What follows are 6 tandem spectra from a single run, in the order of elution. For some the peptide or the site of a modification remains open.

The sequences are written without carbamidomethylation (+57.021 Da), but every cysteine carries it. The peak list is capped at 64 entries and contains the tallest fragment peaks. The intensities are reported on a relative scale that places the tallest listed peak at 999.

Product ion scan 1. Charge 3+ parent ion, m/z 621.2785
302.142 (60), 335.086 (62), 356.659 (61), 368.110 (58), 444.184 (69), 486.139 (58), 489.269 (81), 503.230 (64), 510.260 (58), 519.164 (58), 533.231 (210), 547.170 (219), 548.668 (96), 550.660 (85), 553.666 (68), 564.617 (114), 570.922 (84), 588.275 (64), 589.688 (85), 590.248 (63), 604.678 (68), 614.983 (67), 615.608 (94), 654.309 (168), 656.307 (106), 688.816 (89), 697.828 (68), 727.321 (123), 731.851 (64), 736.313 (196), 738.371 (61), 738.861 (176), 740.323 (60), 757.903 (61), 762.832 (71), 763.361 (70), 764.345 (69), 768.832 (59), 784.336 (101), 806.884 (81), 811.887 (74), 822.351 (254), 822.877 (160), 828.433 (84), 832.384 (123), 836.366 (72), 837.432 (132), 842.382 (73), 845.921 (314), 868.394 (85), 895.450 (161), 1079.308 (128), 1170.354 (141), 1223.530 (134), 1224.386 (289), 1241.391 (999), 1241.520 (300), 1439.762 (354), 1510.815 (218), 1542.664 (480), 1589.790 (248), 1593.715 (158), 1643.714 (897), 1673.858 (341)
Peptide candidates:
1. AFTAGSHGTTFGGHPVSCA, 0.80
Marked peaks: b3-H2O at 302.142; y5 at 533.231; p-NH3³⁺ at 615.608; b7-H2O at 654.309; b14-H2O²⁺ at 656.307; y7 at 727.321; y15²⁺ at 736.313; y16-H2O²⁺ at 762.832; b16²⁺ at 763.361; y8 at 784.336; b17²⁺ at 806.884; y17²⁺ at 822.351; y16 at 1542.664; y17 at 1643.714

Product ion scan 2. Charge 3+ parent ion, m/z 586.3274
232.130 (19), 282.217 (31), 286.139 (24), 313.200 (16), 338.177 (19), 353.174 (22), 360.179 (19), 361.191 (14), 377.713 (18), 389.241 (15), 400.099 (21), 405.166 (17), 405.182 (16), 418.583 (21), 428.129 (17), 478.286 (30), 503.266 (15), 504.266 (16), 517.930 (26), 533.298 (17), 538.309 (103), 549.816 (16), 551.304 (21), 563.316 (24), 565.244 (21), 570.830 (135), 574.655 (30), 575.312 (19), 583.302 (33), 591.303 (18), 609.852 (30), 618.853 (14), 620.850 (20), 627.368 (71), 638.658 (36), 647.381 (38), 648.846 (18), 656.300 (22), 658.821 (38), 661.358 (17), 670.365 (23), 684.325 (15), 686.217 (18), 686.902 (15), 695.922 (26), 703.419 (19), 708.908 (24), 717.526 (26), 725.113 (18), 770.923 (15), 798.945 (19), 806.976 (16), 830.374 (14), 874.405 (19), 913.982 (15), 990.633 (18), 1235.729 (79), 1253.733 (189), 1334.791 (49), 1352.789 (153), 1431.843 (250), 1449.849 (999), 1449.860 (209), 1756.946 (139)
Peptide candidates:
1. GSYPVIGIRPTIDGRR, 0.85
Modified residues: none
Bond coverage: 6 of 15
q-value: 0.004
Termini: one end was not made by the enzyme
Order not fixed by the main ion series: G1-S2, G7-I12, D13-R16
Marked peaks: IDG internal at 286.139; b4 at 405.182; y4 at 503.266; y14³⁺ at 538.309; y10²⁺ at 570.830; b12-H2O²⁺ at 618.853; y11²⁺ at 627.368; y14²⁺ at 806.976; y11-H2O at 1235.729; y11 at 1253.733; y12-H2O at 1334.791; y12 at 1352.789; y13-H2O at 1431.843; y13 at 1449.860

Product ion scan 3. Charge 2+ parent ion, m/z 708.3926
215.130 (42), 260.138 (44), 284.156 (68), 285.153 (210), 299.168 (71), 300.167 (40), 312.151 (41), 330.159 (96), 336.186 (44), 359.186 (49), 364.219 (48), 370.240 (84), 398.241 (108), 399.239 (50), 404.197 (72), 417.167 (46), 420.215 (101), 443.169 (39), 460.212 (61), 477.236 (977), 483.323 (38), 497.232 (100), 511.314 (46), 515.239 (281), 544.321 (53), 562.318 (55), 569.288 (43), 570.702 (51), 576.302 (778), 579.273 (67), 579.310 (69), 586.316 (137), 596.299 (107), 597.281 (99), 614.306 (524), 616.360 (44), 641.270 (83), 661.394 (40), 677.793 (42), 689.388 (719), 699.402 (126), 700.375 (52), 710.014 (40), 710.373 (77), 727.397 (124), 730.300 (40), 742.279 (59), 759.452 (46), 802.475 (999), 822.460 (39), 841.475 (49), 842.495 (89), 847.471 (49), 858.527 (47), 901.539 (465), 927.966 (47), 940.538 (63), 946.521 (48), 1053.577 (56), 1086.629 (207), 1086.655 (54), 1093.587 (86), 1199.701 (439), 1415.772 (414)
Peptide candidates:
1. SELGQVLLVGGSTR, 0.99
Modified residues: none
Bond coverage: 9 of 13
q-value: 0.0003
Termini: one end was not made by the enzyme
Order not fixed by the main ion series: S1-E2, G4-Q5, S12-R14
Marked peaks: GQV internal at 285.153; LGQ internal at 299.168; b3-H2O at 312.151; b3 at 330.159; y7-H2O²⁺ at 336.186; y4 at 420.215; y5-NH3 at 460.212; y5 at 477.236; b5-H2O at 497.232; b5 at 515.239; y6 at 576.302; a6 at 586.316; b6-H2O at 596.299; b6-NH3 at 597.281; b6 at 614.306; y7 at 689.388; b7-NH3 at 710.373; b7 at 727.397; y8 at 802.475; b8-H2O at 822.460; y9 at 901.539; b11 at 1053.577; y11 at 1086.629; y12 at 1199.701; p at 1415.772

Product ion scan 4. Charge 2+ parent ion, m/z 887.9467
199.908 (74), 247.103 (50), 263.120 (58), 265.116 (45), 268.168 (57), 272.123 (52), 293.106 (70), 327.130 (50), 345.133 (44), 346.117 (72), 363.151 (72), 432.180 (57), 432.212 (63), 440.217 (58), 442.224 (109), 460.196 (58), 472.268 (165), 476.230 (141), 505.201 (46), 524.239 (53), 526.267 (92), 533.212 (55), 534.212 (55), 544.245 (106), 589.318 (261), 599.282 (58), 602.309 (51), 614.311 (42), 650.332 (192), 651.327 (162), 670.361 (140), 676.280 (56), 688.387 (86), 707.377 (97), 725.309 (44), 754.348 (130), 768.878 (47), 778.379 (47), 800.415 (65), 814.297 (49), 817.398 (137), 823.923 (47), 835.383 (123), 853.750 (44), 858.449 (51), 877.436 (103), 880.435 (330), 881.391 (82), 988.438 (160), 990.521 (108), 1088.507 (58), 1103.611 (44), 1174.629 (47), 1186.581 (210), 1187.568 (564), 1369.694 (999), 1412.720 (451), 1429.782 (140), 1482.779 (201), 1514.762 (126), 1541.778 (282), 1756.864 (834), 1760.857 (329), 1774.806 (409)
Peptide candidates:
1. AAVAEMKDGDVVLLENT, 0.85
Modified residues: none
Bond coverage: 7 of 16
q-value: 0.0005
Termini: one end was not made by the enzyme
Order not fixed by the main ion series: A1-E5, M6-D10, N16-T17
Marked peaks: GDV internal at 272.123; y3 at 363.151; b5 at 442.224; y4 at 476.230; y5 at 589.318; b13²⁺ at 650.332; y6 at 688.387; b10 at 988.438; b12 at 1186.581; b14 at 1412.720; b15 at 1541.778

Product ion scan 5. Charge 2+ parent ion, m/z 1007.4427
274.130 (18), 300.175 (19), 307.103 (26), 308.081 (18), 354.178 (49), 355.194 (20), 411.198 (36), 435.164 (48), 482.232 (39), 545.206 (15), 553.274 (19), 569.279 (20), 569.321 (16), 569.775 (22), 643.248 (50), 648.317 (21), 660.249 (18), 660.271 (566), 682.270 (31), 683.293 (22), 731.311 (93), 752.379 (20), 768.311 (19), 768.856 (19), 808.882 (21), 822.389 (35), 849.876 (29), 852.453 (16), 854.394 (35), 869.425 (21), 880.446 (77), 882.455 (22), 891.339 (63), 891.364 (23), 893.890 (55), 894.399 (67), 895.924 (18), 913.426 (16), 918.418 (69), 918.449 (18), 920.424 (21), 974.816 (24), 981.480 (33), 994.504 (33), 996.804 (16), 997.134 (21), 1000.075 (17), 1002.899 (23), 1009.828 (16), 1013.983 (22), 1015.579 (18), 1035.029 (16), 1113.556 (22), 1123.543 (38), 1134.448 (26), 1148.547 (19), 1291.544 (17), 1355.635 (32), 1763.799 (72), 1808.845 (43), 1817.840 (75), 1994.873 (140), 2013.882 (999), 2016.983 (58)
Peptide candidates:
1. DISGLTHGVGWCAPQQGAC, 0.90
Modified residues: only the fixed ones
Bond coverage: 8 of 18
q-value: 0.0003
Termini: one end was not made by the enzyme
Order not fixed by the main ion series: D1-S3, G4-V9, G10-W11, P14-Q15, G17-A18
Marked peaks: y3 at 307.103; PQQG internal at 411.198; y4 at 435.164; PQQGA internal at 482.232; b11-H2O²⁺ at 553.274; y6-NH3 at 643.248; y6 at 660.271; y7 at 731.311; y16²⁺ at 849.876; a9 at 852.453; b16²⁺ at 854.394; b9 at 880.446; y8 at 891.339; b18²⁺ at 918.418; b11 at 1123.543; y10 at 1134.448; b18-H2O at 1817.840; p at 2013.882

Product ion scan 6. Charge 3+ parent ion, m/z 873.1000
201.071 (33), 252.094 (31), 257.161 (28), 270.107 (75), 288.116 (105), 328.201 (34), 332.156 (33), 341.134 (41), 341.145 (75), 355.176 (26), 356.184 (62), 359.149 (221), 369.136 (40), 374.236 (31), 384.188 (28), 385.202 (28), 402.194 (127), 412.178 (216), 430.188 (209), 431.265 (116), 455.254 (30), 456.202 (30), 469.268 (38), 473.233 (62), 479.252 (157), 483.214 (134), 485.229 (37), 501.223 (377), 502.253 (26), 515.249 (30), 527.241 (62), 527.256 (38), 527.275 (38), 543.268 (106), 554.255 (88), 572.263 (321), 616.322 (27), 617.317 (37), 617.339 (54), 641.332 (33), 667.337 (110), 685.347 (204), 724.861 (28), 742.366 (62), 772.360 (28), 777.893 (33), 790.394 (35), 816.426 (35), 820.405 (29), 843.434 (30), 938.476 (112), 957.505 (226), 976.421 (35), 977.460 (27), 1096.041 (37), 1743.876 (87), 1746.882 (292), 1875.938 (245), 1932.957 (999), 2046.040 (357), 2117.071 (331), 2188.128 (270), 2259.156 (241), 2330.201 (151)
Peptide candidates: no confident match

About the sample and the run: Peptides were produced with trypsin as the protease.